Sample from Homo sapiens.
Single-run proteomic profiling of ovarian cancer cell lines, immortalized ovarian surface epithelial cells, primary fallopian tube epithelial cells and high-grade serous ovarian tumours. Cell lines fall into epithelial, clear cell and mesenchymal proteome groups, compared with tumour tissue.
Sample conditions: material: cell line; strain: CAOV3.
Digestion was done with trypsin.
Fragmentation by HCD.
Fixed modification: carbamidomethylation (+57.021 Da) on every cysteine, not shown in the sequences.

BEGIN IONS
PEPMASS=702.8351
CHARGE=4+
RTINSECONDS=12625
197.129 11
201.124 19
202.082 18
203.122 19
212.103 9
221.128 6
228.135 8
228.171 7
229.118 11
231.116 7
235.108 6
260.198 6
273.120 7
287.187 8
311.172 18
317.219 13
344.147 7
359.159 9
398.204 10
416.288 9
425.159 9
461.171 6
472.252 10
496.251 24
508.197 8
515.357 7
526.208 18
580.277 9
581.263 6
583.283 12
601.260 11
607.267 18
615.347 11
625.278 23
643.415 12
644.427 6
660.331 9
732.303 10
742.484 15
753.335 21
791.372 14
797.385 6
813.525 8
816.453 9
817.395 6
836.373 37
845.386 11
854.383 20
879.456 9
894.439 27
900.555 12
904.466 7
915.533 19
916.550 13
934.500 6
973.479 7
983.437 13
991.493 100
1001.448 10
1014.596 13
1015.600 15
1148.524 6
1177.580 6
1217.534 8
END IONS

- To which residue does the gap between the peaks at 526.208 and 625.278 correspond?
  Gap: 99.070 | Match: valine (V) | Residue mass: 99.068

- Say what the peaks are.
  m/z 260.198: y2
m/z 797.385: y6
m/z 894.439: y7
m/z 991.493: y8
m/z 496.251: y8²⁺
m/z 425.159: b3
m/z 526.208: b4
m/z 625.278: b5
m/z 753.335: b6
m/z 854.383: b7
m/z 1001.448: b8
m/z 1148.524: b9
m/z 845.386: b15²⁺
m/z 973.479: y8-H2O
m/z 580.277: y10-NH3²⁺
m/z 508.197: b4-H2O
m/z 607.267: b5-H2O
m/z 836.373: b7-H2O
m/z 983.437: b8-H2O
m/z 1217.534: b10-H2O
m/z 197.129: int. PV
m/z 201.124: int. TV
m/z 202.082: int. NS
m/z 212.103: int. PN
m/z 228.135: int. VQ
m/z 235.108: int. FS
m/z 273.120: int. SGQ
m/z 311.172: int. PVN
m/z 398.204: int. SPVN
m/z 583.283: int. PVNSGQ
m/z 601.260: int. PPNYE
m/z 732.303: int. PPNYEM

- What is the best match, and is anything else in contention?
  {"[Acetyl]-MNHTVQTFFSPVNSGQPPNYEMLK": "99%"}
Probably mixed in: VMDDIMASNLNSAVQVVGLK/3 at m/z 702.03, with b2 231.116, y3 317.219, y4 416.288, b4 461.171, y5 515.357, y6 643.415, y7 742.484, y9 900.555, y10 1014.596